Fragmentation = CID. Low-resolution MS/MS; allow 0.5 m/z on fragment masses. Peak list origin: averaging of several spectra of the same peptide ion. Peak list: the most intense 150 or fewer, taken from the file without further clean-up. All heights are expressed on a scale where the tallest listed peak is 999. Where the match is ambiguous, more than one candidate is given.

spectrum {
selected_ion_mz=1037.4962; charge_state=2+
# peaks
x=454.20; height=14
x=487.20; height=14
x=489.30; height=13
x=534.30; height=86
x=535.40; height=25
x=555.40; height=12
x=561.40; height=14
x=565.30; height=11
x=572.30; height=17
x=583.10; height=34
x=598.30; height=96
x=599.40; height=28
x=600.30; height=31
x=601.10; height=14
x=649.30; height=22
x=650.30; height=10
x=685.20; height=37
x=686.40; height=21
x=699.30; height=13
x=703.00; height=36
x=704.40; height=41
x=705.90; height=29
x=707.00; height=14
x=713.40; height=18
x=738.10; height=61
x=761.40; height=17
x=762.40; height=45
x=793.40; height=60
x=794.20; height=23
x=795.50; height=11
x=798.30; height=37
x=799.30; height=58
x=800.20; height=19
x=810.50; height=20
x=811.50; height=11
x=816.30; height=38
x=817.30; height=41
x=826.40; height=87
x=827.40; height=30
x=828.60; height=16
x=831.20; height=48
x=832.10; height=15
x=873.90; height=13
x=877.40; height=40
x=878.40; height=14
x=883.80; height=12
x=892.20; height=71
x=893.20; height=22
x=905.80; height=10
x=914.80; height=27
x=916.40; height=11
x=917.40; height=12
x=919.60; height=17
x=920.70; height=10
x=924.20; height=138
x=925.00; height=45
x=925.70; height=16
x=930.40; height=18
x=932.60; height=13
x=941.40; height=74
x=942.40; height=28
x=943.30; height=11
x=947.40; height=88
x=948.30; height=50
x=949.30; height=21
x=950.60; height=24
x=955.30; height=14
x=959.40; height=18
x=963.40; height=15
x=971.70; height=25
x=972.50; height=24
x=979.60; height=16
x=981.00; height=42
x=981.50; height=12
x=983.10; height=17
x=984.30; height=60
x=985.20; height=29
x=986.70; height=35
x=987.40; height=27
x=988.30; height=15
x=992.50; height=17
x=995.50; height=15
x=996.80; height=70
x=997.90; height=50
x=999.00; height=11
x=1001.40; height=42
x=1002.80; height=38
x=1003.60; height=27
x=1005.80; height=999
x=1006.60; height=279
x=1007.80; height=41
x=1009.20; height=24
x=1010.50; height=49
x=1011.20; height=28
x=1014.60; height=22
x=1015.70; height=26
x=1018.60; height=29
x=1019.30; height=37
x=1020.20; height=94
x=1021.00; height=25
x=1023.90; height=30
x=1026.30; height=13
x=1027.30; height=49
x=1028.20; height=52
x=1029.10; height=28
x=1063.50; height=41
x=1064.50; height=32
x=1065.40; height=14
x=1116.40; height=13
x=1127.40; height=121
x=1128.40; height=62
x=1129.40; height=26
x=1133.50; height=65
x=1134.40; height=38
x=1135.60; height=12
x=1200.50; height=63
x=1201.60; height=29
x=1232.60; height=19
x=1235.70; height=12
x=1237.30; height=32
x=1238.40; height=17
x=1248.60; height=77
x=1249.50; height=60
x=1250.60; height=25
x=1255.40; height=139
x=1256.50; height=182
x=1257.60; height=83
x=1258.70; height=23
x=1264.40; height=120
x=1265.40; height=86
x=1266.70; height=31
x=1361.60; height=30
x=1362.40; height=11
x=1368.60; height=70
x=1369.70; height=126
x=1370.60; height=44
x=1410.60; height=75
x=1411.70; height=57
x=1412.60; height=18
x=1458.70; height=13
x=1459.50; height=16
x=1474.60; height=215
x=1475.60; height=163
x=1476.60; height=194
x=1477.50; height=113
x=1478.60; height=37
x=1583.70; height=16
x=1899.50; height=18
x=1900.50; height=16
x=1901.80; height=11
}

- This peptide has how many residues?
  Length: 16 residues.

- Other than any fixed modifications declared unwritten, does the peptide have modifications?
  Yes, the peptide carries oxidation on M13.

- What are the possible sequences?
  LNWGEPIHWDLDM(+15.99)YIR
Estimated confidence: high, 99%

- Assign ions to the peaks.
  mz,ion
583.10,b5-NH3
598.30,y4
599.40,y4 M+1
600.30,b5
810.50,b7
811.50,b7 M+1
826.40,y6
827.40,y6 M+1
924.20,y14++ or y7-NH3
941.40,y7
942.40,y7 M+1
947.40,b8
948.30,b8 M+1
1127.40,y8
1128.40,y8 M+1
1133.50,b9
1134.40,b9 M+1
1248.60,b10
1249.50,b10 M+1
1264.40,y9
1265.40,y9 M+1
1361.60,b11
1362.40,b11 M+1
1474.60,y11
1475.60,y11 M+1
1476.60,b12
1477.50,b12 M+1